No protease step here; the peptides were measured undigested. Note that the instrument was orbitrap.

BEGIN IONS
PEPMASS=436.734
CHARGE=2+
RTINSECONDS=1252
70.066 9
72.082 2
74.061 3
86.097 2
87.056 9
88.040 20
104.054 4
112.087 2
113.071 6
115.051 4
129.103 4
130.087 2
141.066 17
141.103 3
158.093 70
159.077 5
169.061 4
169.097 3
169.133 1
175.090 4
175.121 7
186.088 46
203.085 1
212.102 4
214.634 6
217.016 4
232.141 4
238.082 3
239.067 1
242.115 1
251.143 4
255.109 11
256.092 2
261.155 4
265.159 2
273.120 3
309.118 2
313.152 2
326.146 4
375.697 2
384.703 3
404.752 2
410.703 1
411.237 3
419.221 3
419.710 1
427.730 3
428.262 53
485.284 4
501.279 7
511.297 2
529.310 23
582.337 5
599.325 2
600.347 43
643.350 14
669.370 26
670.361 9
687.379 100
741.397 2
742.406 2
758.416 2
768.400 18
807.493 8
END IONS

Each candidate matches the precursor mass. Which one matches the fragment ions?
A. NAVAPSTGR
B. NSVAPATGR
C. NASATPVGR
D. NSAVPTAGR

Option C. b and y ion matches: 5 for A, 5 for B, 11 for C and 7 for D.

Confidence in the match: 0.99
Assignments: immonium P = 70.07; immonium V = 72.08; immonium T = 74.06; a1+ = 87.06; immonium R-NH3 = 112.09; AS-H2O internal = 141.07; a2+ = 158.09; AS internal = 159.08; b2-NH3+ = 169.06; y1+ = 175.12; b2+ = 186.09; y4++ = 214.63; y2+ = 232.14; b3-H2O+ = 255.11; b3-NH3+ = 256.09; y5++ = 265.16; b3+ = 273.12; b4-H2O+ = 326.15; y4-NH3+ = 411.24; precursor-H2O++ = 427.73; y4+ = 428.26; y5-H2O+ = 511.30; y5+ = 529.31; y6-H2O+ = 582.34; y6+ = 600.35; y7-H2O+ = 669.37; y7+ = 687.38; y8-NH3+ = 741.40; y8+ = 758.42